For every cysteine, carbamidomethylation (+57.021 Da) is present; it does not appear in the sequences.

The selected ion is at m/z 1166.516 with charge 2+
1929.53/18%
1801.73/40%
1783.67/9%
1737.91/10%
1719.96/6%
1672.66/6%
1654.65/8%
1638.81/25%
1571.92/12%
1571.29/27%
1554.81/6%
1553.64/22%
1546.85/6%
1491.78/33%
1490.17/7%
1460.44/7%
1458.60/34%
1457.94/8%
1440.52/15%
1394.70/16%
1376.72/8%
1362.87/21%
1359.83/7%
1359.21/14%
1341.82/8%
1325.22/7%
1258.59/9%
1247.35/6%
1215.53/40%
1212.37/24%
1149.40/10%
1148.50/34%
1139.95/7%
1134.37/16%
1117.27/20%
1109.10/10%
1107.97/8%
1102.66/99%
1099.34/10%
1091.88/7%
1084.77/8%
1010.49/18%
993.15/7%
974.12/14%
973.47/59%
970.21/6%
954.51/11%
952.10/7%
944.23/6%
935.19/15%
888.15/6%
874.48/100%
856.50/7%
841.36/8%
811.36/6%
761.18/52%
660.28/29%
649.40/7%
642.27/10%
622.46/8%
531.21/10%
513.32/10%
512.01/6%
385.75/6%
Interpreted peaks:
- y4-H2O or b5-H2O, 513.32
- y4 or b5, 531.21
- y5-H2O, 642.27
- y5, 660.28
- y6, 761.18
- b7, 841.36
- y7-H2O, 856.50
- y7, 874.48
- b8-H2O, 952.10
- b8, 970.21
- y8, 973.47
- b9-H2O, 1099.34
- y9, 1102.66
- y18^2, 1109.10
- b9, 1117.27
- b10-H2O, 1212.37
- y10, 1215.53
- y11, 1362.87
- b12-H2O, 1440.52
- b12, 1458.60
- y12, 1491.78
- b13-H2O, 1553.64
- b13-H2O iso1, 1554.81
- y13, 1638.81
- b14-H2O, 1654.65
- b14, 1672.66
- b15-H2O, 1783.67
- y14 or b15, 1801.73
- b16, 1929.53
Likeliest peptide: N[Deamidated]GDENYM[Oxidation]EFLEVLTEQLDR 98%
PTMs: deamidation on N1 and oxidation on M7
Elemental formula: C99H150N24O39S
Matched intensity: 67%
Cleavages seen: 11 of 18
Observed mass: 2331.017 Da

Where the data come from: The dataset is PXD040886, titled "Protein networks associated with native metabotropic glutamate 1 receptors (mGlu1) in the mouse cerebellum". Sample: Mus musculus. The enzyme used for digestion was trypsin. Spectra were recorded on LTQ Orbitrap using CID fragmentation. The fragment scans are low resolution (about ±0.5 m/z).